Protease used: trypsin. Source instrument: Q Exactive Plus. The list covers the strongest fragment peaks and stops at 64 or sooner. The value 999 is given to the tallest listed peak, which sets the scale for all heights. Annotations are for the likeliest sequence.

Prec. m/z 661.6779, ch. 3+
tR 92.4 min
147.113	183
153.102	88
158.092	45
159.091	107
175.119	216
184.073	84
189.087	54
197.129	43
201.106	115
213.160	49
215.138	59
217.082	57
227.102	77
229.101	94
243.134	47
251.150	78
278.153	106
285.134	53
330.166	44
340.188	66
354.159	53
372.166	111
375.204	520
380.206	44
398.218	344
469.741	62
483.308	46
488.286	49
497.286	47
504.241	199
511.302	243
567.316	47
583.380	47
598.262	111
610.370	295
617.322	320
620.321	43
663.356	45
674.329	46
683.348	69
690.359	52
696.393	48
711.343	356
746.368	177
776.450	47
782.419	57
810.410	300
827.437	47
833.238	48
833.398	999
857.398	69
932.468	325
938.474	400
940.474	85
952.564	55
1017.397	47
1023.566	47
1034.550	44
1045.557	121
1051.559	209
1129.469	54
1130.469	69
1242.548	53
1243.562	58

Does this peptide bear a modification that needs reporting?
No modification to report.

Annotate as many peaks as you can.
175.119: y1
504.241: y4
617.322: y5
746.368: y6
833.398: y7
932.468: y8
1045.557: y9
372.166: b3
598.262: b5
711.343: b6
810.410: b7
938.474: b8
469.741: b8²⁺
1051.559: b9
158.092: y1-NH3
354.159: b3-H2O
683.348: a6
782.419: a7
1023.566: a9
189.087: int SE-CO
213.160: int IV
215.138: int EI-CO
217.082: int SE
227.102: int PE
243.134: int EI
330.166: int SEL
340.188: int PEI
567.316: int PEIVQ

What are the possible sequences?
FSHPEIVQLVSELEAER
Match confidence: 99%

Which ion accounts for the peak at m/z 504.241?
At m/z 504.241: y4, corresponding to the last 4 residues (EAER), charge 1+.

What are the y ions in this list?
y1, y4, y5, y6, y7, y8 and y9.

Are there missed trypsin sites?
Missed cleavages: none.

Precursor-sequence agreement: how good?
Computed m/z 661.6776, giving +0.5 ppm error.